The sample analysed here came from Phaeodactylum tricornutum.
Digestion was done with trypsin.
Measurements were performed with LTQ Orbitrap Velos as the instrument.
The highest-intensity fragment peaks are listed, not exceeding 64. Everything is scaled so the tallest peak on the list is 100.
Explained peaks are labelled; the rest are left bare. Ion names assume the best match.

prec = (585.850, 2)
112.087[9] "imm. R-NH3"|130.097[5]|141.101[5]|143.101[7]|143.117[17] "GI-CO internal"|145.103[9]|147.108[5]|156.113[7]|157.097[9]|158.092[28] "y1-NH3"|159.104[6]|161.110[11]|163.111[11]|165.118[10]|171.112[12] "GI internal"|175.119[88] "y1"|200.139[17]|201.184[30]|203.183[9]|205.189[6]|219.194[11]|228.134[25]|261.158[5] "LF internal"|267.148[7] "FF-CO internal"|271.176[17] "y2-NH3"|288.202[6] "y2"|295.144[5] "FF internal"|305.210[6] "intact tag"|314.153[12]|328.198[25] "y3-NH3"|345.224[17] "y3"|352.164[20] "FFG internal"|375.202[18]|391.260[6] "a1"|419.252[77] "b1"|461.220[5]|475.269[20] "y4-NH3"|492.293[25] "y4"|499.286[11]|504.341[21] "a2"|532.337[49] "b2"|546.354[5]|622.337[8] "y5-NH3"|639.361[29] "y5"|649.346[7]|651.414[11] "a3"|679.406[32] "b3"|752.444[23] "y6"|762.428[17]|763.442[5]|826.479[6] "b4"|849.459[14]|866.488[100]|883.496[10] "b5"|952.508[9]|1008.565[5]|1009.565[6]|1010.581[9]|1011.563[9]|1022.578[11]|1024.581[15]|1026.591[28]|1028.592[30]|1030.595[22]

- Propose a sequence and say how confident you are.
  (itraq8)-NLFFGIR (99%)

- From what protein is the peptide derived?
  Transketolase (A0A172E6X7), residues 5 to 11.

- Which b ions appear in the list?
  b1, b2, b3, b4 and b5.